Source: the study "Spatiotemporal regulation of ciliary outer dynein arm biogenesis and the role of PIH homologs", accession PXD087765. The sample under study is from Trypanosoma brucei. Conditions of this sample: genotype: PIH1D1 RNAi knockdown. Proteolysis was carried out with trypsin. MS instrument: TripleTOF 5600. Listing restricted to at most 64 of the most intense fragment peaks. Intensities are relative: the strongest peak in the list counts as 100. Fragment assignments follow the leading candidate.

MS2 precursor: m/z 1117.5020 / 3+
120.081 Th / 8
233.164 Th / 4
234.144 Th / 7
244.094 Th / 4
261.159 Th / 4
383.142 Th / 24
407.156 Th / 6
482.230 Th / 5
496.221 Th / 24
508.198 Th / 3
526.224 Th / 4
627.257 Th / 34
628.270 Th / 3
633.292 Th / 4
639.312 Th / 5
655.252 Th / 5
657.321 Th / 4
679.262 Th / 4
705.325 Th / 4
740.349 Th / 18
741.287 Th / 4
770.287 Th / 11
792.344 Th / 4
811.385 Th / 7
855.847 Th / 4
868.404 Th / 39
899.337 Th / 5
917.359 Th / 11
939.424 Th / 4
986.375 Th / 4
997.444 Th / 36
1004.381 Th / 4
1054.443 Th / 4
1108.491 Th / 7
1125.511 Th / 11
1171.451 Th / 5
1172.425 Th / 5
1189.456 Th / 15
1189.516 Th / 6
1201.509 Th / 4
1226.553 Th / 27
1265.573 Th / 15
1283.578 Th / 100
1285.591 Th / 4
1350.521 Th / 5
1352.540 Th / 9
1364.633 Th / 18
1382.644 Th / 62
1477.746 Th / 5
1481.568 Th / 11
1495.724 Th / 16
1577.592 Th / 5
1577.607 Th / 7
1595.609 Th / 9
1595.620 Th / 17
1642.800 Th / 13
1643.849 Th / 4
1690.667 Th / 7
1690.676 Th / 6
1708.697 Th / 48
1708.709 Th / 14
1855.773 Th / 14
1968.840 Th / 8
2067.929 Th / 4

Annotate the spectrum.
y12 1283.578; y13 1382.644; b15 1708.697; y8 868.404; y9 997.444; y5 627.257; y11 1226.553; y4 496.221; y3 383.142; y6 740.349; y13-H2O 1364.633; y14 1495.724; b11 1189.456; y12-H2O 1265.573; b16 1855.773; y15 1642.800; y10 1125.511; b8 917.359; b7 770.287; b13 1481.568; b14 1595.609; b12 1352.540; b17 1968.840; imm. F 120.081; y2 234.144; b14-H2O 1577.607; y7 811.385; y10-NH3 1108.491; int YEN 407.156; b15-H2O 1690.676; b11-NH3 1172.425; b6 655.252; b8-H2O 899.337; b11-H2O 1171.451; b9-H2O 986.375; int LF-CO 233.164; b9 1004.381; b18 2067.929; int LF 261.159; int EN 244.094; y12-H2O^2+ 633.292; b5 508.198; y5 isotope 628.270

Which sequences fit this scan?
1. LSGTC[Methylthio]FDFSNAYENLFIVGTQEGALMLC[Methylthio]SK (0.99)

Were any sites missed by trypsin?
No, none.

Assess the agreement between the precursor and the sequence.
A theoretical m/z of 1117.5019 puts the error at +0.1 ppm.